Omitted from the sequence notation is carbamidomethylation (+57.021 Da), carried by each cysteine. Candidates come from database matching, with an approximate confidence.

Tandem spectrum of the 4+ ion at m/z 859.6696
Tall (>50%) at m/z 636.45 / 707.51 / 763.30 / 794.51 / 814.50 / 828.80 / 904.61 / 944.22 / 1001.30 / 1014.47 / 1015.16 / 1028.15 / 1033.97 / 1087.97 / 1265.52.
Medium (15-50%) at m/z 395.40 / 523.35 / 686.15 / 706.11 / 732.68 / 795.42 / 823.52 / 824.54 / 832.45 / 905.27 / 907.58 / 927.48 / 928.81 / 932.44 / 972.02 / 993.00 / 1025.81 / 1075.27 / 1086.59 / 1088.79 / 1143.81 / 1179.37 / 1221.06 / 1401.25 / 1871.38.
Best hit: HRN(deam)GDPIVLCFVDFTNPACAATALSALQGYR [70%]; else HRNGDPIVLCFVDFTN(deam)PACAATALSALQGYR [5%]
Measured neutral mass: 3434.649 Da
Labelled peaks for the leading candidate:
1265.52: b23++
1033.97: b29+++
794.51: y7
1014.47: y19++
944.22: b16++
1028.15: b18++
636.45: y5
1087.97: b30+++
707.51: y6
795.42: y7 isotope
395.40: y3
1143.81: b20++
832.45: y16++
907.58: y8
972.02: b27+++
523.35: y4
686.15: b18+++
1179.37: b21++

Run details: This sample is of Arabidopsis thaliana origin. For digestion, trypsin was used. For these measurements the instrument was LTQ Orbitrap Velos. MS2 resolution: low (0.5 m/z tolerance).